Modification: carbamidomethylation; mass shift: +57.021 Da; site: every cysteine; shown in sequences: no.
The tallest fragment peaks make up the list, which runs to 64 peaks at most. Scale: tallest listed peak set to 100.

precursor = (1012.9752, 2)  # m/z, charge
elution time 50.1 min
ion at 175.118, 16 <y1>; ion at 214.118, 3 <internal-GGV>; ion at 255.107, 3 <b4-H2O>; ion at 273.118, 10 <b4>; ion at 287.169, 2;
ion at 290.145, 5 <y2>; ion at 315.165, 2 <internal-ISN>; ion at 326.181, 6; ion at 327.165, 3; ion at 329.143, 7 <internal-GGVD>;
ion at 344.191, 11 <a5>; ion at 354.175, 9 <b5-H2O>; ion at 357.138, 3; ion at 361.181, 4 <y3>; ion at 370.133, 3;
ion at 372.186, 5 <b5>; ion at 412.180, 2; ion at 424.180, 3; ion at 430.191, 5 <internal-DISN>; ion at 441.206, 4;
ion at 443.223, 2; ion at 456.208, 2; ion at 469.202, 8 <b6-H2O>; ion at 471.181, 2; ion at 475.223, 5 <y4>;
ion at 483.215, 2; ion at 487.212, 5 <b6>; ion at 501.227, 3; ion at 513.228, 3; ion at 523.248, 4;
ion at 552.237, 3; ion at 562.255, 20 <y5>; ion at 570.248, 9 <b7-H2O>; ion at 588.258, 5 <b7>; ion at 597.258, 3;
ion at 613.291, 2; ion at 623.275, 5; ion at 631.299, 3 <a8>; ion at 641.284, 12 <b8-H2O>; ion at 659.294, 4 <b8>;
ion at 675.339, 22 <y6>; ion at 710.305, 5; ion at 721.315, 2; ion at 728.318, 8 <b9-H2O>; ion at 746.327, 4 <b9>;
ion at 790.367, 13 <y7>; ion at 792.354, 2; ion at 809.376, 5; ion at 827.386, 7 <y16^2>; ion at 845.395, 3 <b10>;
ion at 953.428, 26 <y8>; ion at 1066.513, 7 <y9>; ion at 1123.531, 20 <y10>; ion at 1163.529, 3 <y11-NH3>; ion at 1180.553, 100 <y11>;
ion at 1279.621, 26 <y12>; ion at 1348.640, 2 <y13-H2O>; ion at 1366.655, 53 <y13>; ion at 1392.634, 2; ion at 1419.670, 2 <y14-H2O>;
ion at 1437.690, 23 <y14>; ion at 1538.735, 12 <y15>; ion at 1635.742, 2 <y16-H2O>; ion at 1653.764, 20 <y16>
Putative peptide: GTGGVDTASVGGIYDISNADR
How sure: secure, 99%
Alternative assignments: none
Modifications: none
Chemical formula: C83H133N25O34
Theoretical neutral mass: 2023.9447 Da
Precursor error: -4.4 ppm
Share of listed intensity explained: 87%
Bonds covered: 17 of 20
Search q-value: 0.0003
Stretches of unproven order: G1-G4

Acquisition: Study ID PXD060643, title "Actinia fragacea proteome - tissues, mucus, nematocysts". The sample derives from Actinia fragacea. Experimental condition: extract: SDT buffer protein extract, trypsin digest. Proteolytic enzyme: trypsin. MS used: Q Exactive HF.